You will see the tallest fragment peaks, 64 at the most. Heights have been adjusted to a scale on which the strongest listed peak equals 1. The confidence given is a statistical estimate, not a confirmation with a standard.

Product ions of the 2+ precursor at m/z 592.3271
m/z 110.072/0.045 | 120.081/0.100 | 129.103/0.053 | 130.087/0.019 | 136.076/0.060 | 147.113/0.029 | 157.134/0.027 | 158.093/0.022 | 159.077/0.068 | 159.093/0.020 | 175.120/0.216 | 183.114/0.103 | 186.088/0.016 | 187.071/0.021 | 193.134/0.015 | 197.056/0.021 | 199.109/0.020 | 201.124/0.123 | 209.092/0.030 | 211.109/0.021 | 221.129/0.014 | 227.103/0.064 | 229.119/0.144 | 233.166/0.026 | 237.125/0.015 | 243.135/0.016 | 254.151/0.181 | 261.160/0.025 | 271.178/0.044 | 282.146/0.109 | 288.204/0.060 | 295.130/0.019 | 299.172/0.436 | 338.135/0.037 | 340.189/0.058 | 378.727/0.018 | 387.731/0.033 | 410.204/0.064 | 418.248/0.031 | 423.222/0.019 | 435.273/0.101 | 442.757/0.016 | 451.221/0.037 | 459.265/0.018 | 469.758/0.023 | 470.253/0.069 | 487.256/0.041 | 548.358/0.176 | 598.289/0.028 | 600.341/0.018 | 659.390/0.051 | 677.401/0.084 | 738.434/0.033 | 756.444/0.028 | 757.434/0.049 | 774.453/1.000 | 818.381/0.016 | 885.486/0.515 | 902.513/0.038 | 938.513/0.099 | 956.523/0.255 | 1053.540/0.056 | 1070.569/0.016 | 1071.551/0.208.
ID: LD[Dehydrated]AQPELFIR - toss-up, 45%
Peaks accounted for:
ion	m/z
imm(F)	120.08
y1-NH3	158.09
y1	175.12
a2	183.11
internal-PE-CO	199.11
internal-PE-H2O	209.09
b2	211.11
internal-PE	227.10
internal-LF-CO	233.17
internal-EL	243.14
a3	254.15
internal-LF	261.16
y2-NH3	271.18
b3	282.15
y2	288.20
internal-PEL	340.19
y6-H2O^2	378.73
y6^2	387.73
b4	410.20
y3-NH3	418.25
y3	435.27
y7-H2O^2	442.76
internal-PELF	487.26
y4	548.36
internal-PELFI	600.34
y5-H2O	659.39
y5	677.40
y6-H2O	756.44
y6-NH3	757.43
y6	774.45
y7-NH3	885.49
y7	902.51
y8-NH3	956.52
y9-NH3	1053.54
y9	1070.57

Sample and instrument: Digest: trypsin. Peptides were fragmented with HCD.